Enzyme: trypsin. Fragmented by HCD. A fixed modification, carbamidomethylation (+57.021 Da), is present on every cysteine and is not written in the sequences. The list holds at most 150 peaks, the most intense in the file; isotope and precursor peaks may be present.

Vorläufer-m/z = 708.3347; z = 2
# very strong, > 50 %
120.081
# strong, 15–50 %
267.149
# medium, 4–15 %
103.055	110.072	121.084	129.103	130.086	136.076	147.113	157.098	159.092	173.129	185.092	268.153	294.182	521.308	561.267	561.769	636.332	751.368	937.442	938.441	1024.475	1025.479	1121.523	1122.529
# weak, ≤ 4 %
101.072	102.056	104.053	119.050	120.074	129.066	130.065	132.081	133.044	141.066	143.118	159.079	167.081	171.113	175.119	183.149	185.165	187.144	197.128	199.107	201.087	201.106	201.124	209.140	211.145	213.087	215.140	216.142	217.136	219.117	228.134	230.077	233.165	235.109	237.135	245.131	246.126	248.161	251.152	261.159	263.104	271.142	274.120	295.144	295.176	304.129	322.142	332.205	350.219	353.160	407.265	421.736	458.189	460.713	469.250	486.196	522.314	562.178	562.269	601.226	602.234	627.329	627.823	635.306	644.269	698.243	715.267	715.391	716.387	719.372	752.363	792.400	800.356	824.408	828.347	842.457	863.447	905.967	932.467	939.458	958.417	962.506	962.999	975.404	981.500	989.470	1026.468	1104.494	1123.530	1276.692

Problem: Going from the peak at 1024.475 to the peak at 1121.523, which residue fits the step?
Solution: Subtraction gives 97.048, which matches the residue mass of proline (P) (97.053).

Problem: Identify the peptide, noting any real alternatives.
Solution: FFPSWDDNLFK (confidence 99%)

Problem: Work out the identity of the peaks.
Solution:
- 120.08: Imm-F
- 267.15: a2
- 1121.52: y9
- 561.27: y9^2
- 1024.48: y8
- 937.44: y7
- 157.10: PS-CO internal
- 147.11: y1
- 1025.48: y8 13C
- 185.09: PS internal
- 159.09: Imm-W
- 121.08: Imm-F 13C
- 1122.53: y9 13C
- 129.10: y1-H2O
- 636.33: y5
- 561.77: y9^2 13C
- 521.31: y4
- 751.37: y6
- 268.15: a2 13C
- 130.09: y1-NH3
- 938.44: y7 13C
- 294.18: y2
- 295.14: b2
- 601.23: PSWDD internal
- 233.17: LF-CO internal
- 228.13: NL internal
- 1123.53: y9 13C2
- 715.27: PSWDDN internal
- 562.27: y9^2 13C2
- 458.19: DDNL internal
- 245.13: FP internal
- 486.20: PSWD internal
- 522.31: y4 13C
- 167.08: PS-H2O internal
- 602.23: PSWDD internal 13C
- 407.27: y3
- 261.16: LF internal
- 230.08: DN internal
- 274.12: SW internal
- 460.71: y7-NH3^2

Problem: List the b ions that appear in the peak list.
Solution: b2.